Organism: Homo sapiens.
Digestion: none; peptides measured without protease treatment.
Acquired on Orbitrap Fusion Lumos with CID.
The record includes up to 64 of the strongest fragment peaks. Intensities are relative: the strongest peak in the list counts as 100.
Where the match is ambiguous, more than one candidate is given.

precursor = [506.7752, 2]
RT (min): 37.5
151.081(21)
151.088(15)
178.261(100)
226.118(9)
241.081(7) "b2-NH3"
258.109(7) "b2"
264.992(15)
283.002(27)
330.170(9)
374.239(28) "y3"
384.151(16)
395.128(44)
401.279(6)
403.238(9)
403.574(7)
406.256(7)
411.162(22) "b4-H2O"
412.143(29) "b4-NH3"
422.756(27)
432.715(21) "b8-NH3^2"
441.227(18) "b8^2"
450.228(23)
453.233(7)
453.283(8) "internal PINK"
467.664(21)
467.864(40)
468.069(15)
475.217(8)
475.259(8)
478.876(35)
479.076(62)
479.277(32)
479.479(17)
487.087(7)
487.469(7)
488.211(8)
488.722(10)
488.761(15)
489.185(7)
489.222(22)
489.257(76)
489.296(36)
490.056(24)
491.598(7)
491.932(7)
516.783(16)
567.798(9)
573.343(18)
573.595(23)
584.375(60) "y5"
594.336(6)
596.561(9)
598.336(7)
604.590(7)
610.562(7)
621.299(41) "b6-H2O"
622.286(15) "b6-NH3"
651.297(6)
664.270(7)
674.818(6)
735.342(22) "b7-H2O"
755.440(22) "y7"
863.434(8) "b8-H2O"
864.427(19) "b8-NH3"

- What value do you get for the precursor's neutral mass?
  M = (m/z − 1.00728) × 2 = 1011.536 Da.

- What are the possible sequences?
  1. QEGNPINKI	98%

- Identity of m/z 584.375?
  Peak m/z 584.375 -> y5: the last 5 residues (PINKI), charge 1+.